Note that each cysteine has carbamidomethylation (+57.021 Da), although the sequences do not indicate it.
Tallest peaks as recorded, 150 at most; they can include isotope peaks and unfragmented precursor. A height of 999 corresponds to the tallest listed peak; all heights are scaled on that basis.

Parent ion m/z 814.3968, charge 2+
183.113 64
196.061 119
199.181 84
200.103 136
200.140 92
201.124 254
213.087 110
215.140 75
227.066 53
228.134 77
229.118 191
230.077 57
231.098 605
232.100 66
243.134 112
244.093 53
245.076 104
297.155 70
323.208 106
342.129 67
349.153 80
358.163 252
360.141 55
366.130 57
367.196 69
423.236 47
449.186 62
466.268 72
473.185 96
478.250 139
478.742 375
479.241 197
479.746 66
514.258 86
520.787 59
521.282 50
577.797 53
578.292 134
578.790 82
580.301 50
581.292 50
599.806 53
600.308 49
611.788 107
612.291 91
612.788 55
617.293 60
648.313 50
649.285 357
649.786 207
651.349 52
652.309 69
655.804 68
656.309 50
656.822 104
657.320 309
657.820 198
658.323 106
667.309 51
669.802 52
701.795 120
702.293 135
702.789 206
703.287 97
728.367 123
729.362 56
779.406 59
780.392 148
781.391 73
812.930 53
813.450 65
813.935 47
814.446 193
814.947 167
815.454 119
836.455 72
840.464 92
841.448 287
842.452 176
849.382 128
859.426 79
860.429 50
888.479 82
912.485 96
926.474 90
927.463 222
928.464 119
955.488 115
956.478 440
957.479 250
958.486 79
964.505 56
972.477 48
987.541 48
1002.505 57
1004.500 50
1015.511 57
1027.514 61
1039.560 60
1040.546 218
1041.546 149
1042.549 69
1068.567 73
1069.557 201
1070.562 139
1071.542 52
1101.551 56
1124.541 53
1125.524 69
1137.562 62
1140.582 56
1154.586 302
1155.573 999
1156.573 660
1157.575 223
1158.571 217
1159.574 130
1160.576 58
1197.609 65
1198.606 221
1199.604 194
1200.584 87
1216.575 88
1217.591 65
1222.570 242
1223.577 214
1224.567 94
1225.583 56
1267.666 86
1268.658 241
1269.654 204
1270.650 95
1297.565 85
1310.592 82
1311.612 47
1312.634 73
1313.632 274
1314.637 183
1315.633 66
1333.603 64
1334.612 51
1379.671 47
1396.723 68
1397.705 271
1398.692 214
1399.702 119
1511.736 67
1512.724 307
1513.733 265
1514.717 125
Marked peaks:
200.10	b3
213.09	y2-H2O
231.10	y2
232.10	y2 isotope
297.16	b4
323.21	internal PPK
342.13	y3-H2O
358.16	internal DIE
360.14	y3
578.29	b11++
578.79	b11++ isotope
581.29	internal PPKQ(+0.98)E
651.35	b7
657.32	y11-H2O++
657.82	y11-H2O++ isotope
658.32	y11-H2O++ 2nd isotope
728.37	internal PPKQ(+0.98)EF
780.39	b8
781.39	b8 isotope
927.46	b9
928.46	b9 isotope
1040.55	b10
1041.55	b10 isotope
1042.55	b10 2nd isotope
1137.56	b11-H2O
1155.57	b11
1156.57	b11 isotope
1157.58	b11 2nd isotope
1158.57	b11 3rd isotope
1216.58	y10-H2O
1268.66	b12
1269.65	b12 isotope
1270.65	b12 2nd isotope
1313.63	y11-H2O
1314.64	y11-H2O isotope
1315.63	y11-H2O 2nd isotope
1397.71	b13
1512.72	b14
1513.73	b14 isotope
Candidates, best first:
1. GAAPPKQ(+0.98)EFLDIEDP - 0.95
Modifications: deamidation on Q7; Chemical formula: C73H110N16O26; Calculated mass: 1626.7777 Da; Error: +0.8 ppm; Share of listed intensity explained: 40%; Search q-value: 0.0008; Source protein: Metalloproteinase inhibitor 2 (TIMP2, P16035); Position in protein: 206-220; Observed mass: 1626.779 Da; Order not fixed by the main ion series: G1-A3, P5-Q7

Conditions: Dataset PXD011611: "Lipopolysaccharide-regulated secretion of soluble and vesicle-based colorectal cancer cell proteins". Sample species: Homo sapiens. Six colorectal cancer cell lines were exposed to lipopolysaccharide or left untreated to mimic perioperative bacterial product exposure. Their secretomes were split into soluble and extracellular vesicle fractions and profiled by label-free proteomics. Conditions of this sample: health: colorectal cancer. Proteolytic enzyme: trypsin. Tandem mass spectra were obtained on Q Exactive by means of HCD fragmentation.